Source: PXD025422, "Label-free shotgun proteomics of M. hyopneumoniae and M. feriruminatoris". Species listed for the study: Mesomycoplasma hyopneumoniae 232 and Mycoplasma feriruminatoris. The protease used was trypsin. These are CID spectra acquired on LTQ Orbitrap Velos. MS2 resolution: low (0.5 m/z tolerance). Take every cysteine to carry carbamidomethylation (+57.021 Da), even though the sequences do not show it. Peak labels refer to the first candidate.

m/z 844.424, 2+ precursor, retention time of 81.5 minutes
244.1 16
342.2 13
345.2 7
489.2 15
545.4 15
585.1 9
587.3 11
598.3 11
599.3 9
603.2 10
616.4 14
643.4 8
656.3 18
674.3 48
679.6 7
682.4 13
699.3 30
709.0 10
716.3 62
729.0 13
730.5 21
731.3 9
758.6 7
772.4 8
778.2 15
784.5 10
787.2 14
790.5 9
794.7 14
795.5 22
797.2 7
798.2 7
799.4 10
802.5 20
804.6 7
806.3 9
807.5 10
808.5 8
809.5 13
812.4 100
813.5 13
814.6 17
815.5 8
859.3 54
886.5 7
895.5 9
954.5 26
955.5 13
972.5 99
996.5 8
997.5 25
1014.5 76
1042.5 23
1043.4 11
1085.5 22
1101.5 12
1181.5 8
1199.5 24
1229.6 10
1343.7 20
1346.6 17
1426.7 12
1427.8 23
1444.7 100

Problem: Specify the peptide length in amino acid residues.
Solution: Its length is 15 residues.

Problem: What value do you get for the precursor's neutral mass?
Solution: The m/z less the proton mass (1.00728), all multiplied by 2, is 1686.833 Da.

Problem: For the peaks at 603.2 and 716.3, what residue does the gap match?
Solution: Observed difference: 113.1. Matching residue: leucine or isoleucine (L/I). Residue mass: 113.1.

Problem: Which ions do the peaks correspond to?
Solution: [(244.1, "y2"), (345.2, "y3"), (587.3, "y5"), (674.3, "y6"), (859.3, "y8"), (972.5, "y9"), (1085.5, "y10"), (1199.5, "y11"), (1346.6, "y12"), (342.2, "b3"), (489.2, "b4"), (603.2, "b5"), (716.3, "b6"), (886.5, "b8"), (1014.5, "b9"), (1101.5, "b10"), (1229.6, "b11"), (1343.7, "b12"), (1444.7, "b13"), (656.3, "y6-H2O"), (1181.5, "y11-H2O"), (699.3, "b6-NH3"), (812.4, "b7-NH3"), (996.5, "b9-H2O"), (997.5, "b9-NH3"), (1426.7, "b13-H2O"), (1427.8, "y13-H2O or b13-NH3"), (813.5, "b7-NH3 13C")]

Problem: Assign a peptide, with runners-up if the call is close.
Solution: NQVFNILGQSQNTPQ
Assignment confidence: 99%
Next best: nothing close

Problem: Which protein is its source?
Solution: F0F1 ATP synthase subunit beta (FEF30_02980, A0ABD4SXH8, Mesomycoplasma hyopneumoniae), residues 84 to 98 (not unique: other genes encoding it, 1).

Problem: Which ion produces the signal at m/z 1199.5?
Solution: Peak m/z 1199.5 -> y11: the last 11 residues (NILGQSQNTPQ), charge 1+.